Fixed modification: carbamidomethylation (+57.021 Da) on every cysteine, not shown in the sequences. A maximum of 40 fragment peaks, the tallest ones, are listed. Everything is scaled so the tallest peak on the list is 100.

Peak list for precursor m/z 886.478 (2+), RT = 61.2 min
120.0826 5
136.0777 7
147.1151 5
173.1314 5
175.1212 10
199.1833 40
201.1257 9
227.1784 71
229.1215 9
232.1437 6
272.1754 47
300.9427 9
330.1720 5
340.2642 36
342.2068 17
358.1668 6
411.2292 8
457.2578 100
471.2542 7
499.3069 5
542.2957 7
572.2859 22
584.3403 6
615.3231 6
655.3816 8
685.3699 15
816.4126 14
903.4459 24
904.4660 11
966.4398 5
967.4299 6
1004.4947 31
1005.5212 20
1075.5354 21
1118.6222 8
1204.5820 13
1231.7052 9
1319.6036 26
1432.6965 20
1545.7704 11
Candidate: IIILDEATSMLDPQGR
Est. probability: 99%
PTMs: none; Formula: C76H130N20O26S; Calculated monoisotopic mass: 1770.9186 Da; Explained intensity: 74%; Cleavages seen: 13 of 15; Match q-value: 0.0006; Neutral mass: 1770.941 Da; Peptide ends: one end was not made by the enzyme
Annotated peaks:
* 175.1212 = y1
* 199.1833 = a2
* 201.1257 = internal-LD-CO
* 227.1784 = b2
* 229.1215 = internal-LD
* 232.1437 = y2
* 340.2642 = b3
* 342.2068 = internal-ILD
* 358.1668 = internal-LDE
* 457.2578 = y4
* 471.2542 = internal-ILDE
* 572.2859 = y5
* 685.3699 = y6
* 816.4126 = y7
* 903.4459 = y8
* 1004.4947 = y9
* 1075.5354 = y10
* 1204.5820 = y11
* 1319.6036 = y12
* 1432.6965 = y13
* 1545.7704 = y14

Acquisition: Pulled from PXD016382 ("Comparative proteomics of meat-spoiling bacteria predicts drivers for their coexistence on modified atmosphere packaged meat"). The digesting enzyme was trypsin. The instrument in this experiment was Q Exactive HF-X; ions were fragmented by HCD.